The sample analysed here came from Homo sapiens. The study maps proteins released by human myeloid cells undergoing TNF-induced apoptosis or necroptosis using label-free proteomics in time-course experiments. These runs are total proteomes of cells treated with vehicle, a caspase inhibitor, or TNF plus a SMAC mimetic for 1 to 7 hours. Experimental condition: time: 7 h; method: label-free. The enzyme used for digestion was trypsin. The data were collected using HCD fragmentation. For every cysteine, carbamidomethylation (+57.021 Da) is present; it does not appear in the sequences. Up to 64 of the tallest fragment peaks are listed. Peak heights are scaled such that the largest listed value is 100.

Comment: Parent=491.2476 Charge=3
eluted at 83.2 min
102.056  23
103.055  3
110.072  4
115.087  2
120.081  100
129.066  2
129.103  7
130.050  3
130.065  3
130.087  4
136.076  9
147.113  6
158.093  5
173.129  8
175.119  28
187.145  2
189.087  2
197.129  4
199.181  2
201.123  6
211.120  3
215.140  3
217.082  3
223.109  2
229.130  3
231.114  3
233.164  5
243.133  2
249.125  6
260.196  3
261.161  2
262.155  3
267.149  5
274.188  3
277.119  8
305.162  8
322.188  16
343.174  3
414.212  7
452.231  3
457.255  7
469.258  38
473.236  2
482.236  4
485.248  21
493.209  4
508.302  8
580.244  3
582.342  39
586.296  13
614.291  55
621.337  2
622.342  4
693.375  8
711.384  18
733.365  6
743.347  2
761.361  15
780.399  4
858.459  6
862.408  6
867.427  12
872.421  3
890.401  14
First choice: ARDAAEFELFFR
Chance of being right: 99%
Other possibilities: none found
Modifications: none; Error: -3.1 ppm; Share of listed intensity explained: 77%; Stretches of unproven order: A1-D3
Peak assignments:
m/z 102.056: imm E
m/z 120.081: imm F
m/z 158.093: y1-NH3
m/z 175.119: y1
m/z 211.120: b2-NH3
m/z 215.140: int EL-CO
m/z 233.164: int LF-CO
m/z 243.133: int EL
m/z 249.125: int EF-CO
m/z 261.161: int LF
m/z 277.119: int EF
m/z 305.162: y2-NH3
m/z 322.188: y2
m/z 343.174: b3
m/z 414.212: b4
m/z 452.231: y3-NH3
m/z 457.255: a5
m/z 469.258: y3
m/z 485.248: b5
m/z 582.342: y4
m/z 586.296: a6
m/z 614.291: b6
m/z 693.375: y5-H2O
m/z 711.384: y5
m/z 733.365: a7
m/z 743.347: b7-H2O
m/z 761.361: b7
m/z 858.459: y6
m/z 862.408: a8
m/z 890.401: b8